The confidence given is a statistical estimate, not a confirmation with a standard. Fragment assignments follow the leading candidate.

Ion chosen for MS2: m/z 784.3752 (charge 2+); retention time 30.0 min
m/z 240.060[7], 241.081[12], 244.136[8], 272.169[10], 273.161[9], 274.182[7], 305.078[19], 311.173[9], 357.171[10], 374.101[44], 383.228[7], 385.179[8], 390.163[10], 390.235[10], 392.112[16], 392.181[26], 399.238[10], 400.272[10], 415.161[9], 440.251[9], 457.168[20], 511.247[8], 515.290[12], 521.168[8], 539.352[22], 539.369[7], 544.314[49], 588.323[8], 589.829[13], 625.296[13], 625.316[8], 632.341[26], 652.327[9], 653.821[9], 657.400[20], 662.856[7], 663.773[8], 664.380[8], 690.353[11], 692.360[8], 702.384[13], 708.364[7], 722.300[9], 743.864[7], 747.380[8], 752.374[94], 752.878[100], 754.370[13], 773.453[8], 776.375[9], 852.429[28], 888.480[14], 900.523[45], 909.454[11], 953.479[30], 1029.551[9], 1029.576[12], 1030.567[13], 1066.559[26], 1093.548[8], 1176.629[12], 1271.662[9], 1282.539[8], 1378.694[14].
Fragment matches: 544.314 y4+; 657.400 y5+ +L; 900.523 y7+ +DK; 1029.576 y8+ +E; 515.290 y8++; 1176.629 y9+ +F; 632.341 y10++ +S; 1378.694 y11+ +D; 305.078 b2+ +[Acetyl]-M[Oxidation]D; 392.112 b3+ +S; 399.238 y3-NH3+; 241.081 b2-CH4SO+; 374.101 b3-H2O+; 521.168 b4-H2O+; 752.374 parent-CH4SO++; 752.878 parent-CH4SO++ M+1
Ranking:
- [Acetyl]-M[Oxidation]DSFEDKLQQLR (0.99)
Mods: acetylation on the N-terminus and oxidation on M1
Formula: C66H106N18O24S
Theoretical neutral mass: 1566.7348 Da
Mass error: +0.7 ppm
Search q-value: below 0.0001
Observed mass: 1566.736 Da
Residues whose order the peaks leave open: D6-K7, Q9-R12

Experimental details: The sample derives from Mus musculus. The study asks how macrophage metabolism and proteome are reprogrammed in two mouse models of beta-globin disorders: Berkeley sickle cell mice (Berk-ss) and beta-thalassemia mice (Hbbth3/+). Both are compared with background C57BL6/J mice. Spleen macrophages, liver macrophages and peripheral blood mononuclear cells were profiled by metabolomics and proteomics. Conditions of this sample: material: spleen macrophages; health: beta-thalassemia; genotype: Hbbth3/+ (heterozygous beta1/beta2 globin deletion). The proteins were cleaved with trypsin. The experiment used timsTOF Pro 2 as its mass spectrometer.